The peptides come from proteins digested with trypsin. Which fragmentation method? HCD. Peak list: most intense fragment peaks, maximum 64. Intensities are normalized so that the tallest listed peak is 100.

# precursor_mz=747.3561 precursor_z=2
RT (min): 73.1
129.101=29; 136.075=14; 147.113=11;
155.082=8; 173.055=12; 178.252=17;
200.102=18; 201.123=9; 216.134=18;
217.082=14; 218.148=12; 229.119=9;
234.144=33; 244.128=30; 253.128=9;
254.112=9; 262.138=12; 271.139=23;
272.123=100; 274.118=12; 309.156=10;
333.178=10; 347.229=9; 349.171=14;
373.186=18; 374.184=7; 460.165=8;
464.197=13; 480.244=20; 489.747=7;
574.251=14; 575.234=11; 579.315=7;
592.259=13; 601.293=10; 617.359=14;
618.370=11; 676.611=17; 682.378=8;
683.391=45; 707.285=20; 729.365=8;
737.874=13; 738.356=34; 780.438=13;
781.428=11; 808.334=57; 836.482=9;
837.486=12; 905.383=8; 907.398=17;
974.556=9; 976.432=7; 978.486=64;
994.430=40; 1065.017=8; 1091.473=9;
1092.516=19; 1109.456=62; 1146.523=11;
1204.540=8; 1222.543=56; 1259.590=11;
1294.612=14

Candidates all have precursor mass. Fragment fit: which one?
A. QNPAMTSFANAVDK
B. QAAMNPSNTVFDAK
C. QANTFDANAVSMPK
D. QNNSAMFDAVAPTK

It's B: QAAMNPSNTVFDAK. Totals of matched b and y ions: 2 for A, 11 for B, 3 for C and 1 for D.

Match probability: 99%
Peak assignments:
m/z 129.101: y1-H2O
m/z 147.113: y1
m/z 200.102: b2
m/z 201.123: y2-NH3
m/z 218.148: y2
m/z 253.128: b3-H2O
m/z 254.112: b3-NH3
m/z 271.139: b3
m/z 333.178: y3
m/z 480.244: y4
m/z 489.747: y9^2
m/z 579.315: y5
m/z 738.356: p-H2O^2
m/z 978.486: y9
m/z 1092.516: y10
m/z 1294.612: y12